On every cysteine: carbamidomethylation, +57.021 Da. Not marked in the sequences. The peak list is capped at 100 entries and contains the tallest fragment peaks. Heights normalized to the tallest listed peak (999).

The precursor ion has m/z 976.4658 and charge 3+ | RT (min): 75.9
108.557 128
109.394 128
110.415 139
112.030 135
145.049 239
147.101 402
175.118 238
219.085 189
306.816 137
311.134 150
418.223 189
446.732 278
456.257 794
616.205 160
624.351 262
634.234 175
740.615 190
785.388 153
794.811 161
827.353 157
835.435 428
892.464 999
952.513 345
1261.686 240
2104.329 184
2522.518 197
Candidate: AGGLEQAQEPEPAQQSDEAVGPGGPAPPSR
Match confidence: 60%
Competing matches: anything else (40%)
Measured neutral mass: 2926.376 Da
Peak annotations:
175.118 → y1
456.257 → y4
624.351 → y6
835.435 → y9
418.223 → y9++
892.464 → y10
446.732 → y10++

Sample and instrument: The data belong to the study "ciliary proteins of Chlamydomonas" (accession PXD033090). The origin of the sample is Chlamydomonas reinhardtii. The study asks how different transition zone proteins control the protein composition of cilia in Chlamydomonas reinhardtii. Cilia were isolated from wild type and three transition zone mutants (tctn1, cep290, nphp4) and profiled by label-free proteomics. Cilia isolated by pH shock deciliation and sucrose gradient; RIPA lysis, acetone precipitation, reduction/alkylation, trypsin digestion in SDC; nano-LC C18 (EASY-nLC1200) on Q Exactive HF-X, DDA top 20 HCD; label-free quantification. Sample conditions: strain: 21gr (CC-1690, mt+); genotype: wild type; material: cilia. The proteins had been digested by trypsin. The fragments were produced by HCD.